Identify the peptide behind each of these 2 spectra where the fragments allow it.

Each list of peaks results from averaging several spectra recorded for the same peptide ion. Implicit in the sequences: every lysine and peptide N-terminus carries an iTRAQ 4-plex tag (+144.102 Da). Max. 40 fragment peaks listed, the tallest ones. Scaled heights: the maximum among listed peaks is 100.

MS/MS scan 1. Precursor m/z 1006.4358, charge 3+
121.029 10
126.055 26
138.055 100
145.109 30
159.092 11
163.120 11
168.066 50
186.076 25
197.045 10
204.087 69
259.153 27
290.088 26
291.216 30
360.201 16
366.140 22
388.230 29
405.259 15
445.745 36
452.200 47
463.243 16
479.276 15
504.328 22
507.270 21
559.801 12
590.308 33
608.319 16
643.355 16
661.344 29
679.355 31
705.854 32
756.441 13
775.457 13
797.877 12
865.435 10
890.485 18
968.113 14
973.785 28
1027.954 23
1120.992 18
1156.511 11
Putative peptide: NTFTAWSEEDS[Phospho]DYEIDDRDVNK [0.70]; else NTFTAWS[Phospho]EEDSDYEIDDRDVNK [0.25]
Too few site-determining ions to place the modification firmly.
Fragment assignments (top candidate):
291.216: y1
405.259: y2
504.328: y3
775.457: y5
388.230: y5++
890.485: y6
445.745: y6++
559.801: y8++
705.854: y10++
259.153: b1
360.201: b2
507.270: b3
608.319: b4
679.355: b5
865.435: b6
797.877: y12-H3PO4++
1027.954: y16-H3PO4++
1120.992: y17-H3PO4++
1156.511: y18-H3PO4++
590.308: b4-H2O
661.344: b5-H2O
479.276: a3
973.785: prec-H3PO4+++
159.092: immonium W
145.109: tag ion

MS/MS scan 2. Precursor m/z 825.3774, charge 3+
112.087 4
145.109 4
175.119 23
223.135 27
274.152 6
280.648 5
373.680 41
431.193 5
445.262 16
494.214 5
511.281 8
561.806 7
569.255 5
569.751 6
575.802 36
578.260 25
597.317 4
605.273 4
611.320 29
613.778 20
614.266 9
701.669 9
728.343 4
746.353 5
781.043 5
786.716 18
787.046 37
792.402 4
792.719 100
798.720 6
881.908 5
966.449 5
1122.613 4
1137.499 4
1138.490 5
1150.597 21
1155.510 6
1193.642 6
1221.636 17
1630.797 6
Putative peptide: ESPRPPAAAEAPAGS[Phospho]DGEDGGRR [0.99]
Matched intensity: 78%; Residues whose order the peaks leave open: S2-A9, P12-S15, G17-E18, G20-R22
Fragment assignments:
175.119: y1
445.262: y4
223.135: y4++
280.648: y5++
746.353: y7
373.680: y7++
431.193: y8++
274.152: b1
511.281: b9++
1150.597: b10
575.802: b10++
1221.636: b11
611.320: b11++
728.343: y7-H2O
494.214: y10-H3PO4++
1155.510: y12-H3PO4
578.260: y12-H3PO4++
613.778: y13-H3PO4++
881.908: y19-H3PO4++
1630.797: b16-H3PO4
966.449: b19-H3PO4++
1122.613: a10
1193.642: a11
792.719: prec-H3PO4+++
112.087: immonium R-NH3
145.109: tag ion

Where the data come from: Sample origin: Mus musculus. Fragmentation method: HCD.